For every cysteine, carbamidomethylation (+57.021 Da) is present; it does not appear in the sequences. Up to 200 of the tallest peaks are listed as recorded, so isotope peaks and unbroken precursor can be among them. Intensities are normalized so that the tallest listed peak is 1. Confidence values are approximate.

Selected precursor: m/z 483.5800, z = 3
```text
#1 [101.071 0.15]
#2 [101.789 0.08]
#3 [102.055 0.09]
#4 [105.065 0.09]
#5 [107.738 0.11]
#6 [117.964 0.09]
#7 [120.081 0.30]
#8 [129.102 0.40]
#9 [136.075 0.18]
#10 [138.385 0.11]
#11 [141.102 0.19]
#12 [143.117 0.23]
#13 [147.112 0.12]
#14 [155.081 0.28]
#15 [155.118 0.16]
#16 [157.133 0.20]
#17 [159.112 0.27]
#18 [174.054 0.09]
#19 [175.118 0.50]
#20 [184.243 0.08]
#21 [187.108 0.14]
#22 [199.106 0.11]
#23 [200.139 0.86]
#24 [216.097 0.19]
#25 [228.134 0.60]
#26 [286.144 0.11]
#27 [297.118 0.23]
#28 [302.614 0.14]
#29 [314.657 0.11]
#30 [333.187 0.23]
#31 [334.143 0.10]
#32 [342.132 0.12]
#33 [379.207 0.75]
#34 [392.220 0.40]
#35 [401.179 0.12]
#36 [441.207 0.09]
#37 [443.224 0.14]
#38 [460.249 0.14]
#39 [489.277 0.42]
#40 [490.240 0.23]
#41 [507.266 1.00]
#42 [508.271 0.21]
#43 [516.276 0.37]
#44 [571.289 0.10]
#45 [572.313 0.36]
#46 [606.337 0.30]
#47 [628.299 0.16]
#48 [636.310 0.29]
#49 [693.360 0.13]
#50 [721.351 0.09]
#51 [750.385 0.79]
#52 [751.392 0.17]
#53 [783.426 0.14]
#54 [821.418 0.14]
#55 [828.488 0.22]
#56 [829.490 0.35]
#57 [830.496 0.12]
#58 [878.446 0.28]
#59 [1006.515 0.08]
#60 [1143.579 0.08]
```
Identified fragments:
- y1 +R, 175.118
- y3 +GF, 379.207
- y4 +Q, 507.266
- y5 +V, 606.337
- y6 +S, 693.360
- y7 +G, 750.385
- y8 +A, 821.418
- y9 +G, 878.446
- y10 +Q, 1006.515
- b2 +NL, 228.134
- b4 +SQ, 443.224
- b5 +Q, 571.289
- b6 +G, 628.299
- y4-17, 490.240
- a2, 200.139
- int(SV-28), 159.112
- int(SV), 187.108
- int(SQ), 216.097
- int(SQQG), 401.179
- imm(Q), 101.071
- imm(F), 120.081
- y4 13C, 508.271
- y7 13C, 751.392
Top candidate: NLSQQGAGSVQGFR
Estimated confidence: 0.99
Molecular formula: C60H97N21O21 | Monoisotopic mass: 1447.7168 Da | Precursor error: +1.0 ppm | Intensity explained: 53% | Cleavages seen: 10 of 13 | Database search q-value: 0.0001 | Source protein: Uncharacterized protein (ASPBRDRAFT_119451, A0A1L9USW0) | Measured neutral mass: 1447.718 Da

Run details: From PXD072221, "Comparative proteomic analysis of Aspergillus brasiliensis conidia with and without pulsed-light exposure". Derived from Aspergillus brasiliensis CBS 101740. Sample conditions: strain: CBS 101740; material: conidia; treatment: untreated control; dose: 0 J/cm2. Digestion protease: trypsin. Acquired on Q Exactive HF.